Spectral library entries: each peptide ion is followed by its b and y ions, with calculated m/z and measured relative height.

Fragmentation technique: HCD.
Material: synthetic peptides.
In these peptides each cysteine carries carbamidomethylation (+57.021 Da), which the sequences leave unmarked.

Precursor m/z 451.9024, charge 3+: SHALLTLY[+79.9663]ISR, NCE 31
175.119 17 y1
225.098 17 b2
262.151 29 y2
296.135 28 b3
312.179 2 b6(2+)
366.178 16 y5(2+)
375.235 33 y3
409.219 33 b4
416.702 3 y6(2+)
522.303 16 b5
618.265 100 y4
623.351 13 b6
731.349 31 y5
832.396 8 y6

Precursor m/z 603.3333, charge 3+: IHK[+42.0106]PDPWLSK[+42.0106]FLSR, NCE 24
175.119 5 y1
251.150 5 b2
262.151 22 y2
317.171 3 b5(2+)
346.708 5 y5(2+)
365.698 5 b6(2+)
375.235 14 y3
390.224 18 y6(2+)
421.256 16 b3
446.766 16 y7(2+)
458.737 32 b7(2+)
515.279 26 b8(2+)
522.303 42 y4
558.795 6 b9(2+)
588.332 12 y9(2+)
633.336 24 b5
643.848 7 b10(2+)
692.409 21 y5
694.372 2 y11(2+)
717.382 6 b11(2+)
730.388 13 b6
773.924 2 b12(2+)
779.441 100 y6
892.525 43 y7
916.468 43 b7
1029.552 11 b8
1078.604 2 y8
1116.584 4 b9
1175.657 2 y9

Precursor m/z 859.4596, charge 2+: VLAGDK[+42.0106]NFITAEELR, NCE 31
175.119 15 y1
213.160 55 b2
284.197 8 b3
288.203 24 y2
417.246 16 y3
456.245 4 b5
546.288 18 y4
617.325 29 y5
626.351 3 b6
718.373 100 y6
740.394 3 b7
753.383 4 y13(2+)
809.925 3 y14(2+)
831.457 81 y7
887.462 5 b8
978.525 55 y8
1092.568 65 y9
1262.674 29 y10
1377.701 13 y11
1434.722 37 y12
1505.759 39 y13

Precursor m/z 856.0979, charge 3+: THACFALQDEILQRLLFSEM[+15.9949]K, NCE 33
147.113 8 y1
239.114 100 b2
294.148 24 y2
310.151 39 b3
401.189 3 b7(2+)
470.182 10 b4
510.223 12 y4
617.250 6 b5
657.291 9 y5
688.287 10 b6
761.919 3 y12(2+)
842.417 4 b14(2+)
883.459 5 y7
898.959 3 b15(2+)
929.430 3 b8
940.003 2 y15(2+)
955.501 3 b16(2+)
975.522 5 y16(2+)
1029.036 3 b17(2+)
1039.560 5 y8
1044.457 4 b9
1049.056 2 y17(2+)
1129.071 2 y18(2+)
1164.590 11 y19(2+)
1167.619 2 y9
1173.499 5 b10
1280.703 4 y10

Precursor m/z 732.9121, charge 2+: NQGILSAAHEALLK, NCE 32
147.113 18 y1
243.109 100 b2
260.197 16 y2
300.130 94 b3
373.281 4 y3
413.214 30 b4
444.318 12 y4
470.267 7 y9(2+)
526.298 4 b5
526.809 7 y10(2+)
573.361 12 y5
611.861 9 y12(2+)
710.420 20 y6
781.457 22 y7
852.494 23 y8
939.526 68 y9
1052.610 86 y10
1092.543 5 b11
1165.694 15 y11
1205.627 9 b12
1222.715 53 y12

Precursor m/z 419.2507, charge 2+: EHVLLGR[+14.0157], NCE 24
189.135 3 y1
246.156 26 y2
267.109 57 b2
354.729 37 y6(2+)
359.240 32 y3
366.177 27 b3
472.324 85 y4
479.261 4 b4
571.393 100 y5
592.345 2 b5

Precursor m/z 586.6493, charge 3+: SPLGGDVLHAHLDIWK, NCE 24
147.113 4 y1
185.092 24 b2
298.176 13 b3
333.192 4 y2
355.198 5 b4
406.227 1 y6(2+)
438.732 3 b9(2+)
441.745 3 y7(2+)
446.276 5 y3
474.251 2 b10(2+)
510.275 4 y8(2+)
527.246 2 b6
542.780 1 b11(2+)
561.303 2 y4
566.817 3 y9(2+)
616.351 6 y10(2+)
656.836 6 b13(2+)
673.864 3 y11(2+)
674.387 2 y5
702.375 17 y12(2+)
713.378 5 b14(2+)
730.886 100 y13(2+)
739.398 1 b8
787.428 61 y14(2+)
806.418 7 b15(2+)
811.446 4 y6
835.954 2 y15(2+)
882.483 4 y7
1019.542 2 y8

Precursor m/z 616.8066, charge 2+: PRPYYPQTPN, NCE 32
133.061 8 y1
230.114 100 y2
254.161 19 b2
331.161 18 y3
339.174 3 b5(2+)
387.700 7 b6(2+)
451.730 7 b7(2+)
502.253 3 b8(2+)
514.277 6 b4
550.780 2 b9(2+)
556.273 7 y5
677.341 55 b5
902.452 23 b7
1003.500 26 b8

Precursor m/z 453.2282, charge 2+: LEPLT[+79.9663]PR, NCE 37
175.119 48 y1
243.134 16 b2
272.172 100 y2
332.165 19 y5(2+)
453.186 5 y3
453.271 21 b4
566.270 4 y4
663.323 13 y5

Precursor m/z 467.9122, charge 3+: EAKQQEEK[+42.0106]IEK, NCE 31
147.113 69 y1
195.123 2 y3(2+)
201.087 2 b2
276.155 84 y2
280.176 10 y4(2+)
344.697 1 y5(2+)
389.239 100 y3
422.196 35 b7(2+)
559.345 99 y4
585.299 3 b5
601.325 16 y9(2+)
636.843 7 y10(2+)
688.388 75 y5
714.342 1 b6
817.430 26 y6
945.489 4 y7
1073.547 3 y8

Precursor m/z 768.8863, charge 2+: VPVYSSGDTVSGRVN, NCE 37
133.061 13 y1
197.128 100 b2
232.129 1 y2
296.197 15 b3
445.252 5 y4
459.260 6 b4
532.284 12 y5
631.352 6 y6
719.352 2 y14(2+)
732.400 27 y7
847.427 7 y8
904.448 13 y9
991.480 21 y10
1078.512 34 y11
1241.576 39 y12
1340.644 13 y13
1437.697 2 y14